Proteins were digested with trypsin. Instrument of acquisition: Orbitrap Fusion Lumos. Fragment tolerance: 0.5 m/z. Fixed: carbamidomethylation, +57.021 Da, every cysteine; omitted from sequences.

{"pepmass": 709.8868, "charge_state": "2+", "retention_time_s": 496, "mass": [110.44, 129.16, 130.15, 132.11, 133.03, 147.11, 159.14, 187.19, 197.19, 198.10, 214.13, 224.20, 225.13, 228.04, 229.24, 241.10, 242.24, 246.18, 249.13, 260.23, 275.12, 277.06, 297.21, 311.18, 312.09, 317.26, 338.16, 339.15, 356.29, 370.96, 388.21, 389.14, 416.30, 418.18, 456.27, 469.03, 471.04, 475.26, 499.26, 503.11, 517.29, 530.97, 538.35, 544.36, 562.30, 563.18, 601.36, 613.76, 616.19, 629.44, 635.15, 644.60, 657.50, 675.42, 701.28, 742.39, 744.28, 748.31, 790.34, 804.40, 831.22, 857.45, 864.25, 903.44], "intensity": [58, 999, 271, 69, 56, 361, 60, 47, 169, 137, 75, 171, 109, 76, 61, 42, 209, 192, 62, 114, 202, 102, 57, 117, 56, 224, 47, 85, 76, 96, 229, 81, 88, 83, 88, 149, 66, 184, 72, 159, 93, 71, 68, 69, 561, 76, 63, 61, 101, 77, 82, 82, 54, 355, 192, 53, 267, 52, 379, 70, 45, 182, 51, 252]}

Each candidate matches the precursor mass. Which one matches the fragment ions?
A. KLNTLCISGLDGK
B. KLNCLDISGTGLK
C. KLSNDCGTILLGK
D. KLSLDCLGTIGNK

B, KLNCLDISGTGLK.

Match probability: 99%
Marked peaks: [(129.16, "y1-H2O"), (147.11, "y1"), (214.13, "a2"), (224.20, "b2-H2O"), (242.24, "b2"), (260.23, "y2"), (317.26, "y3"), (339.15, "b3-NH3"), (356.29, "b3"), (418.18, "y4"), (475.26, "y5"), (499.26, "b4-NH3"), (544.36, "y6-H2O"), (562.30, "y6"), (563.18, "y6 iso1"), (601.36, "a5"), (629.44, "b5"), (657.50, "y7-H2O"), (675.42, "y7"), (744.28, "b6"), (790.34, "y8"), (857.45, "b7"), (903.44, "y9")]